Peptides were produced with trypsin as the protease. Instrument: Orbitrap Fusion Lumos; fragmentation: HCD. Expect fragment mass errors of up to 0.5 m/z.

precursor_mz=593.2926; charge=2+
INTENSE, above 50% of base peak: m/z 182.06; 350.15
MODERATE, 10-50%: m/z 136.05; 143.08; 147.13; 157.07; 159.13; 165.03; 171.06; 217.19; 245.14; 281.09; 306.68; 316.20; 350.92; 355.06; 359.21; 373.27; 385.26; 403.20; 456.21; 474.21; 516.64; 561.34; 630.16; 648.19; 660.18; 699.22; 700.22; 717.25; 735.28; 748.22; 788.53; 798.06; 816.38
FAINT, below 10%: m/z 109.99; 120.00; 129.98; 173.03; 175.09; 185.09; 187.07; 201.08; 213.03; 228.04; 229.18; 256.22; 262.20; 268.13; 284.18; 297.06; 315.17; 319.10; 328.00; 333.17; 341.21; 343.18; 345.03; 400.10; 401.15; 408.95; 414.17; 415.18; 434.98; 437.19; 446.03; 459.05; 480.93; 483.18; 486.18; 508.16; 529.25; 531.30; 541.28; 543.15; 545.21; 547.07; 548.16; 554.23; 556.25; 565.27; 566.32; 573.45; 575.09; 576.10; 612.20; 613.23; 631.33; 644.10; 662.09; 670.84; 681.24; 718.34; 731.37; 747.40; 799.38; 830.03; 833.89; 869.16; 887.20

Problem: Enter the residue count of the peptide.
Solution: Residue count: 12.

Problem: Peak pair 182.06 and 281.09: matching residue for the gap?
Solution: The peaks are 99.03 apart, matching valine (V) with residue mass 99.07.

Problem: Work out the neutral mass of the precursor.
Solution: M = (m/z − 1.00728) × 2 = 1184.571 Da.

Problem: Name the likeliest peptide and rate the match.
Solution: GIPFASASSSVY (0.99)

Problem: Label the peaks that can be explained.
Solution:
- 120.00: imm F
- 136.05: imm Y
- 143.08: a2
- 171.06: b2
- 182.06: y1
- 268.13: b3
- 281.09: y2
- 350.15: y3-H2O
- 437.19: y4-H2O
- 486.18: b5
- 573.45: b6
- 731.37: b8

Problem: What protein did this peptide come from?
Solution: NF-kappa-B-activating protein (NKAP, Q8N5F7, Homo sapiens), residues 89 to 100.

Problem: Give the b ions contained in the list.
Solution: b2, b3, b5, b6 and b8.

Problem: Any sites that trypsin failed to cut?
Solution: None were missed.